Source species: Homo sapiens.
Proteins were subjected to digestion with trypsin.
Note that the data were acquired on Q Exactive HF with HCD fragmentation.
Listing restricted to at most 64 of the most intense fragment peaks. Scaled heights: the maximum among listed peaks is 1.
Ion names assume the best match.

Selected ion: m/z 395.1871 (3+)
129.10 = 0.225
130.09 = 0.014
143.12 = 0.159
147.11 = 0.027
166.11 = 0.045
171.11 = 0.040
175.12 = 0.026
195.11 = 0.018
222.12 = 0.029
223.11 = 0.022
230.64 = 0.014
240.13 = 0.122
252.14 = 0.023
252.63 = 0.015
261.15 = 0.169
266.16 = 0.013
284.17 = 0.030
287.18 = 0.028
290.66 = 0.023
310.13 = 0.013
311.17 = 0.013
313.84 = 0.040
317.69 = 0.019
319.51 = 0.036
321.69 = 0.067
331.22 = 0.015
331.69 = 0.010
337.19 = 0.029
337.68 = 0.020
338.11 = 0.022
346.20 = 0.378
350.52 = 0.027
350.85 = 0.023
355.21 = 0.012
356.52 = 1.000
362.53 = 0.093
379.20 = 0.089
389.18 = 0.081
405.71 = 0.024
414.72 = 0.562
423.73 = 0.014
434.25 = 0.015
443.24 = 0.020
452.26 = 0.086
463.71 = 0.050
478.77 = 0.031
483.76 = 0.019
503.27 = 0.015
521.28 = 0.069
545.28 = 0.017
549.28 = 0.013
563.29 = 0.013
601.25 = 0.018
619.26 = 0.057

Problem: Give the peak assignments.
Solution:
414.72  y7-H3PO4²⁺
240.13  b2-H2O
362.53  precursor-H3PO4³⁺
379.20  y6-H3PO4²⁺
389.18  precursor-H2O³⁺
321.69  y5-H3PO4²⁺
463.71  y7²⁺
166.11  y2²⁺
478.77  y8-H3PO4²⁺
222.12  y3-NH3²⁺
287.18  y4²⁺
175.12  y1
443.24  y3-NH3
331.22  y2
230.64  y3²⁺
311.17  b3-H2O

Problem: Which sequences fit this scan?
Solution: EKADS(ph)IERR
Match probability: 99%

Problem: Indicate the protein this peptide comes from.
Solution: Spectrin beta chain, non-erythrocytic 2 (SPTBN2, O15020), residues 1251 to 1259.

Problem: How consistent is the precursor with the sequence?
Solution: Calc. m/z 395.1871, error 0.0 ppm.